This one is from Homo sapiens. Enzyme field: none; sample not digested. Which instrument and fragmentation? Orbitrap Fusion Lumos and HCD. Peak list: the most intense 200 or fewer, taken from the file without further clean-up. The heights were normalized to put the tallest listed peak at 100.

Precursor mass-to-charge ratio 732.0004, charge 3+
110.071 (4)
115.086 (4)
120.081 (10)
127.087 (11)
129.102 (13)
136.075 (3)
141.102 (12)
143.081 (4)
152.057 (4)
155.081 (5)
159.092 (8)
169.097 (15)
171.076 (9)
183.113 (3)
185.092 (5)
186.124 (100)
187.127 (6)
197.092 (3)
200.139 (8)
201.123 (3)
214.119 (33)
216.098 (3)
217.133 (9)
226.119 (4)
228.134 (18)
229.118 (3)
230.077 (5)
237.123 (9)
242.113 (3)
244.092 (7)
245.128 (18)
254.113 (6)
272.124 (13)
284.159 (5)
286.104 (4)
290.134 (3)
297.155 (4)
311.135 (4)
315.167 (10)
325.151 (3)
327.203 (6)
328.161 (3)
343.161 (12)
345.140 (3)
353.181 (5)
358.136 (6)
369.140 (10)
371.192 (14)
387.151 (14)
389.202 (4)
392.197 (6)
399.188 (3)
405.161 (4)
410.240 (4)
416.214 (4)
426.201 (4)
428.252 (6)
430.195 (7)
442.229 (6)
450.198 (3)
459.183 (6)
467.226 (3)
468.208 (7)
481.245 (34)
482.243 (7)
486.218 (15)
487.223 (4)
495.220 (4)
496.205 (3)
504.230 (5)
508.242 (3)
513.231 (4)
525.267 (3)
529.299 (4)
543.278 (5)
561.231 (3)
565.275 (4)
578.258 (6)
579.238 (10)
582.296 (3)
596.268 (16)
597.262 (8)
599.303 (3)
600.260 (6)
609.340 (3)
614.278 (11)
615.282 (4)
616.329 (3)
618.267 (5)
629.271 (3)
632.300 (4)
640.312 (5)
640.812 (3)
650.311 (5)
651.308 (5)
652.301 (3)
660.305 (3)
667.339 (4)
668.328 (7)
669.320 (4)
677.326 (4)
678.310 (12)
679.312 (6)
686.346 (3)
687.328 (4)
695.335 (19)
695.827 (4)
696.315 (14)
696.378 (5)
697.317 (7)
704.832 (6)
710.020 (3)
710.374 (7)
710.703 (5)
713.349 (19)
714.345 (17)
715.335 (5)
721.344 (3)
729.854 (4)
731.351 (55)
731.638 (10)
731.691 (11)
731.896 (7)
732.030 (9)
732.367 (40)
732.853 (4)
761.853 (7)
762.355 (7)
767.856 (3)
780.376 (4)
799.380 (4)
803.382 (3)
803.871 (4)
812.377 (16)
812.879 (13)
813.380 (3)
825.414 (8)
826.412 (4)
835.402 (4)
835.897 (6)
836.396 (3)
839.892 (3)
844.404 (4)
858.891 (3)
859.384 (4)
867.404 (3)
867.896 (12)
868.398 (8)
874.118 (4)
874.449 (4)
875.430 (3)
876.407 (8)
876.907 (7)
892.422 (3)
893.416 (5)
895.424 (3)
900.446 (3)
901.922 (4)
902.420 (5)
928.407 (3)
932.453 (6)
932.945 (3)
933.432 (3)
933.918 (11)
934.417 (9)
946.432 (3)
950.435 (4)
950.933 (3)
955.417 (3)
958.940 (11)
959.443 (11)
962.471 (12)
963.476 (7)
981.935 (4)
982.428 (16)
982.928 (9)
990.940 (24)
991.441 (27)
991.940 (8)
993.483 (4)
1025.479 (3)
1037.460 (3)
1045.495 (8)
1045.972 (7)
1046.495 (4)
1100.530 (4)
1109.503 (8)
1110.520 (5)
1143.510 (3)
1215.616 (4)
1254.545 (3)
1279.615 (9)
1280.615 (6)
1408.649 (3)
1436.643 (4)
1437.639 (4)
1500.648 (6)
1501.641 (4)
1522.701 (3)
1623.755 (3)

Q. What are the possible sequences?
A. NVNDQTNEGIM(ox)HESKPFFA, very high

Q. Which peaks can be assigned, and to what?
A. Imm-H (110.071) | Imm-F (120.081) | a2 (186.124) | a2 iso1 (187.127) | b2-NH3 (197.092) | b2 (214.119) | y2 (237.123) | b3-NH3 (311.135) | b3 (328.161) | internal DQT (345.140) | internal NDQ (358.136) | internal PFF (392.197) | internal ESKP (442.229) | internal NDQT (459.183) | y4 (481.245) | y5 (609.340) | y11++ (640.312) | y11++ iso1 (640.812) | y12-H2O++ (695.827) | y12-NH3++ (696.315) | y6 (696.378) | y12++ (704.832) | y13-CH4SO++ (729.854) | y13++ (761.853) | y13++ iso1 (762.355) | y14-CH4SO++ (780.376) | y14-NH3++ (803.871) | y14++ (812.377) | y14++ iso1 (812.879) | y14++ iso2 (813.380) | y7 (825.414) | y7 iso1 (826.412) | y15-CH4SO++ (844.404) | y15-H2O++ (867.404) | y15-NH3++ (867.896) | y15-NH3++ iso1 (868.398) | y15++ (876.407) | y15++ iso1 (876.907) | y16-CH4SO++ (901.922) | y16-CH4SO++ iso1 (902.420) | y16++ (933.918) | y16++ iso1 (934.417) | y17-CH4SO++ (958.940) | y17-CH4SO++ iso1 (959.443) | y8 (962.471) | y8 iso1 (963.476) | y17-H2O++ (981.935) | y17-NH3++ (982.428) | y17-NH3++ iso1 (982.928) | y17++ (990.940) | y17++ iso1 (991.441) | y17++ iso2 (991.940) | y9 (1109.503) | y11-CH4SO (1215.616) | y11 (1279.615) | y11 iso1 (1280.615) | y12 (1408.649) | y13 (1522.701) | y14 (1623.755)

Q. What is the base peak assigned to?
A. You are looking at a2 at m/z 186.124, which corresponds to the first 2 residues (NV), charge 1+, minus CO.

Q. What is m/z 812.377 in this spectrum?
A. Peak at m/z 812.377, assigned y14++: the last 14 residues (TNEGIMHESKPFFA), charge 2+.